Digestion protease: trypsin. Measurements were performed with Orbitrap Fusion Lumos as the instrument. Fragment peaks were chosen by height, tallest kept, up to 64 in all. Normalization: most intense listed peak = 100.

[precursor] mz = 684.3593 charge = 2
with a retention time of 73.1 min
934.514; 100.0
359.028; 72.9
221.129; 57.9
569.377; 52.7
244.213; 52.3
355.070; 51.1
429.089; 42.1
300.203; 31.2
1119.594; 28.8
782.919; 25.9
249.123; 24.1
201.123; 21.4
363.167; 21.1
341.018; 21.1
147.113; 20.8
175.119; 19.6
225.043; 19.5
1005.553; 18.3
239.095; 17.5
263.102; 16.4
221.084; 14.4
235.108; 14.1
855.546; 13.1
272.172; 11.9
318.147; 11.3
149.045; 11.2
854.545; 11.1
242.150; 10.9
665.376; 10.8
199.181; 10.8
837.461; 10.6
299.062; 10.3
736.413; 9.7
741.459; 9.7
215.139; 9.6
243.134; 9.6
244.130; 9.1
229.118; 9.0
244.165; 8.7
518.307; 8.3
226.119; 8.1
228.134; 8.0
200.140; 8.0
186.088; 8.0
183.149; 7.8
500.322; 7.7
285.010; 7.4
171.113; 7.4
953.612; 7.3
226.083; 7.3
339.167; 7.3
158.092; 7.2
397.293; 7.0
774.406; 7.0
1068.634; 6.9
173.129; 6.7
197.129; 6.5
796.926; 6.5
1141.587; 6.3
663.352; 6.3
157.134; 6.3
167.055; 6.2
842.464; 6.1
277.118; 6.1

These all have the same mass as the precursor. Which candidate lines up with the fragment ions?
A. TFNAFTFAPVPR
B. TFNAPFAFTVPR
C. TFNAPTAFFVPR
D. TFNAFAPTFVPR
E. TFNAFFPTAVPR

Answer: C
Matches among the b and y ions: 7 for A, 8 for B, 11 for C, 8 for D and 7 for E.

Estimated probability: 0.99
Explained peaks: y1-NH3 at 158.092, y1 at 175.119, a2 at 221.129, b2 at 249.123, y2 at 272.172, b3 at 363.167, y4 at 518.307, int PTAFFV at 663.352, y5 at 665.376, y6 at 736.413, y7 at 837.461, y8 at 934.514, y9 at 1005.553, y10 at 1119.594